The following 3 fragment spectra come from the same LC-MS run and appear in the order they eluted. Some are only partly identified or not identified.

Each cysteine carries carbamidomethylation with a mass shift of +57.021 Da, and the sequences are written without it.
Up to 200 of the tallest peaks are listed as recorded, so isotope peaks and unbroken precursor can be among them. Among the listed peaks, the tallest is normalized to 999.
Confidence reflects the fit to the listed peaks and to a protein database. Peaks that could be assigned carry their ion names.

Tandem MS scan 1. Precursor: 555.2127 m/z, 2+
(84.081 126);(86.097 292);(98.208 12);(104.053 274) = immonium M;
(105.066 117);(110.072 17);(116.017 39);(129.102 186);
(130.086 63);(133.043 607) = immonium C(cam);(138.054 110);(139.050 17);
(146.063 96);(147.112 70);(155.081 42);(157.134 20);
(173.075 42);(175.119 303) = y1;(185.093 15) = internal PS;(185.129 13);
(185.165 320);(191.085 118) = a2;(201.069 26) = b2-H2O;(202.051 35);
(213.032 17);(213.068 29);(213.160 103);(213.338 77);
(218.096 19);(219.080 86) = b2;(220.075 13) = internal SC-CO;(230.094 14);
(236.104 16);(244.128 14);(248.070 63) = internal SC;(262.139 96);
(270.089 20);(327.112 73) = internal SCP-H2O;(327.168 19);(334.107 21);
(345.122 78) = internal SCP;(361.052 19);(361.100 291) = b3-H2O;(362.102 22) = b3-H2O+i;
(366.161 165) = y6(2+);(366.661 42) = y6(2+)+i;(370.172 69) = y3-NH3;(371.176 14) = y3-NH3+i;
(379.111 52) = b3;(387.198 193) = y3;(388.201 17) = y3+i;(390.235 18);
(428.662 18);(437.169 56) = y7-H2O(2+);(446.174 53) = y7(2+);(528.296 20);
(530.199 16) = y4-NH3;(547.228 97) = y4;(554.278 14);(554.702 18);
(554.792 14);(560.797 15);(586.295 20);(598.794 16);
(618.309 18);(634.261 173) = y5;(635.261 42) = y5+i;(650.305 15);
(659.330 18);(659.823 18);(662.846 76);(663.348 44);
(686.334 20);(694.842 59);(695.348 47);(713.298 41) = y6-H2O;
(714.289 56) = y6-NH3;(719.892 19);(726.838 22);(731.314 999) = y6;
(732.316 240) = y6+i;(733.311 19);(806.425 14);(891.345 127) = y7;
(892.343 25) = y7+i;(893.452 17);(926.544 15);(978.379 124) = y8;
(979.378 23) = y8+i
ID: MSCPSCPDR, almost certain
Explained intensity: 63%

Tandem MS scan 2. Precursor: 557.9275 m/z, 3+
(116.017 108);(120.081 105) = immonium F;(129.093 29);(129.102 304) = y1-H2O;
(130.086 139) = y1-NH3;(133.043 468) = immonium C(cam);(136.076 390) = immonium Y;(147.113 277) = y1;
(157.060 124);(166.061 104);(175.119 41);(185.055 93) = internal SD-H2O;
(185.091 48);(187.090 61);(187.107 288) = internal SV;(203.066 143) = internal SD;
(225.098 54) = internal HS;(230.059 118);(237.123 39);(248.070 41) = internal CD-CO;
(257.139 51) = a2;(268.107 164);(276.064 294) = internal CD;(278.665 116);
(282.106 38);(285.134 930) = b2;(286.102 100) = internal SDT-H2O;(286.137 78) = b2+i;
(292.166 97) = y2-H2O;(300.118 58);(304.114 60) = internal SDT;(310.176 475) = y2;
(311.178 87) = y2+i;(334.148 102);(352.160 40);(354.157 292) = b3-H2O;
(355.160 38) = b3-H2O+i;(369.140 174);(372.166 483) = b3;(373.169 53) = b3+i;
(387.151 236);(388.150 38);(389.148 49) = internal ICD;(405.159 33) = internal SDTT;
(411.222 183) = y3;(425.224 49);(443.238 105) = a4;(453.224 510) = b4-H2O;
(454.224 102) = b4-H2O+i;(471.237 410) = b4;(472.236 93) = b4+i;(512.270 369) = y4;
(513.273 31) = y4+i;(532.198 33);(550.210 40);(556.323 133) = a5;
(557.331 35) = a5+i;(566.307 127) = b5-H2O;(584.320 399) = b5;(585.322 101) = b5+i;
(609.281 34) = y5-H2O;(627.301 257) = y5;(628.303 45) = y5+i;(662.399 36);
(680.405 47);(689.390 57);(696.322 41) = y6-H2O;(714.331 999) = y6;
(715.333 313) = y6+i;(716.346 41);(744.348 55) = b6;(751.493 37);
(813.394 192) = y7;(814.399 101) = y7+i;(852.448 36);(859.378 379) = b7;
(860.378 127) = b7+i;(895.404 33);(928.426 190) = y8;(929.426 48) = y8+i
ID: FHSVICDVSDTTYK, almost certain
Explained intensity: 84%

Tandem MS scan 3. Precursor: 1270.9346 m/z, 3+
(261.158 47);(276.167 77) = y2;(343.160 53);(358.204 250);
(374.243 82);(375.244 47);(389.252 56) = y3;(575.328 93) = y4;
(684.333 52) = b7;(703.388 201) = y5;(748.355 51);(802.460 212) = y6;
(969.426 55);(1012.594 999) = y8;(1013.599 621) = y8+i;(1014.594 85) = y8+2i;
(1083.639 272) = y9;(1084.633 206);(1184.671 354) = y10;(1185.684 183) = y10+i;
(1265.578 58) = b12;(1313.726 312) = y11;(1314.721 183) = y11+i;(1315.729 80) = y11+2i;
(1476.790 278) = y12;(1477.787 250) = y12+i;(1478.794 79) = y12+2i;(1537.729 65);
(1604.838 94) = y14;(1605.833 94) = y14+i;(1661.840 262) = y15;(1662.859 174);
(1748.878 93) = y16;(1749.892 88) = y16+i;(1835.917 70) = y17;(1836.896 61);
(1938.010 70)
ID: APSAEVEM[Oxidation]TAYVMMSM[Oxidation]LTSSGGAYETAPIVQWLTR, less likely; or APSAEVEM[Oxidation]TAYVMM[Oxidation]SMLTSSGGAYETAPIVQWLTR, less likely; or APSAEVEM[Oxidation]TAYVM[Oxidation]MSMLTSSGGAYETAPIVQWLTR, less likely; or APSAEVEMTAYVM[Oxidation]MSM[Oxidation]LTSSGGAYETAPIVQWLTR, less likely
Positional isomers that this scan does not fully resolve.

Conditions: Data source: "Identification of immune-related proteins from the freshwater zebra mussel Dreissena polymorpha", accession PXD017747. The sample derives from Dreissena polymorpha. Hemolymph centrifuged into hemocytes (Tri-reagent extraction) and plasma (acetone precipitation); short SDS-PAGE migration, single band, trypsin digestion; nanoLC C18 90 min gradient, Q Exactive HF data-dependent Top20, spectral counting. The digest was prepared with trypsin. These spectra were measured on Q Exactive HF.